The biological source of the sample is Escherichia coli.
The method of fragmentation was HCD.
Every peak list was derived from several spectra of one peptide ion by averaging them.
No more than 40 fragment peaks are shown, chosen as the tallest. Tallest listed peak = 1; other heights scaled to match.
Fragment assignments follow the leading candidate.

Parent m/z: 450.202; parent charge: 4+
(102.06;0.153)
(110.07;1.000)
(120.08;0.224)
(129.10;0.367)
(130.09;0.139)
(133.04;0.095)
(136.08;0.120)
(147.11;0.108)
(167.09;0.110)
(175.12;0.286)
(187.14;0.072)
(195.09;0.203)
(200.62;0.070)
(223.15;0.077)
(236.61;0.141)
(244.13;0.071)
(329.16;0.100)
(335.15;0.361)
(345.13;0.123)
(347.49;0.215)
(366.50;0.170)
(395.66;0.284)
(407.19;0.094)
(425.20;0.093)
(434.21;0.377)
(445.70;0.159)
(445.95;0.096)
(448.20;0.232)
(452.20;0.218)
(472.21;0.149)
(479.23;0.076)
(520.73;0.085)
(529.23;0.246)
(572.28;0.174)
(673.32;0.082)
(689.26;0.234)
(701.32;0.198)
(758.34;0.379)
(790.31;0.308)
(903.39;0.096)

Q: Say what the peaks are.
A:
m/z 102.06: imm. E
m/z 110.07: imm. H
m/z 133.04: imm. C(cam)
m/z 167.09: GH-28 internal
m/z 175.12: y1
m/z 195.09: GH internal
m/z 236.61: y3^2
m/z 244.13: VSG internal
m/z 329.16: b3
m/z 335.15: y2
m/z 345.13: y5^2
m/z 347.49: y8^3
m/z 366.50: y9^3
m/z 395.66: y6^2
m/z 407.19: y14^4
m/z 445.70: p-18^4
m/z 445.95: p-17^4
m/z 448.20: b9^2
m/z 452.20: y7^2
m/z 472.21: y3
m/z 520.73: y8^2
m/z 529.23: y4
m/z 572.28: b6
m/z 673.32: a7
m/z 689.26: y5
m/z 701.32: b7
m/z 758.34: b8
m/z 790.31: y6
m/z 903.39: y7

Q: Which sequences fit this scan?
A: GDRVSGEGHITC(cam)GHC(cam)R
Chance of being right: 99%